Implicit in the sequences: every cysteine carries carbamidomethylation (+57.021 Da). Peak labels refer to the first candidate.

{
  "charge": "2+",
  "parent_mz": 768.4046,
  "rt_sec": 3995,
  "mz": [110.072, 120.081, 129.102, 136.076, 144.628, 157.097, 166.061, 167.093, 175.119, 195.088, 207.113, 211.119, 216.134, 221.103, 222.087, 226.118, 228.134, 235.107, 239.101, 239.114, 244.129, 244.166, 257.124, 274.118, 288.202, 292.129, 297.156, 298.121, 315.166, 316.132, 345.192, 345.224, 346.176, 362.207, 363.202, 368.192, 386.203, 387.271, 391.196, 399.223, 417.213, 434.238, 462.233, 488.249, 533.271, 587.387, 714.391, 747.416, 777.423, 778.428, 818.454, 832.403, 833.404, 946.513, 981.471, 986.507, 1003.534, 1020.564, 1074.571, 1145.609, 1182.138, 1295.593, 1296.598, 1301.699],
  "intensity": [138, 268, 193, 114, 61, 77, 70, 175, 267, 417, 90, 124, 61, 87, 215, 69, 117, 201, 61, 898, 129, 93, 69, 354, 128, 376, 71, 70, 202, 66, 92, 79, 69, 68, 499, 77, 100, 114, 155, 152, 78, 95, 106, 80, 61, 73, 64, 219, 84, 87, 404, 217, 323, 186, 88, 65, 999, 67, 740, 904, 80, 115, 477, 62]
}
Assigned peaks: 175.119 -> y_1, 288.202 -> y_2, 387.271 -> y_3, 587.387 -> y_5, 747.416 -> y_6, 818.454 -> y_7, 946.513 -> y_8, 1003.534 -> y_9, 1074.571 -> y_10, 1145.609 -> y_11, 1301.699 -> y_13, 235.107 -> b_2, 292.129 -> b_3, 391.196 -> b_4, 462.233 -> b_5, 533.271 -> b_6, 986.507 -> y_9-NH3, 274.118 -> b_3-H2O, 207.113 -> a_2, 363.202 -> a_4, 434.238 -> a_5, 129.102 -> internal-GV-CO, 157.097 -> internal-GV, 226.118 -> internal-SGV-H2O, 228.134 -> internal-GVA, 244.129 -> internal-SGV, 257.124 -> internal-AGQ, 315.166 -> internal-SGVA, 120.081 -> imm F
Candidate peptides:
1. FSGVAAGQACTVVLR, 99%
Error: +1.3 ppm
Share of listed intensity explained: 59%
Cleavages seen: 12 of 14
Protein: CCT-beta (A0A0F7STE9)
Position in protein: 353-367
Protein's organism: Phaffia rhodozyma
Stretches of unproven order: F1-S2, T11-V12

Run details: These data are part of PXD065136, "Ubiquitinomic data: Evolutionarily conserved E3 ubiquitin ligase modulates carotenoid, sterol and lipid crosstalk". The analysed material came from Phaffia rhodozyma. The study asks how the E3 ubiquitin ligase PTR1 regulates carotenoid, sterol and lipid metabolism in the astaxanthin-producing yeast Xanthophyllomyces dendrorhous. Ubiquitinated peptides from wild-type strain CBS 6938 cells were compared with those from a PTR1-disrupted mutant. Sample conditions: strain: CBS 6938; genotype: wild type; material: cells; time: 12 h culture; extract: K-ε-GG ubiquitin remnant peptide enrichment. The enzyme used for digestion was trypsin. MS2 spectra: HCD, acquired on Q Exactive HF-X.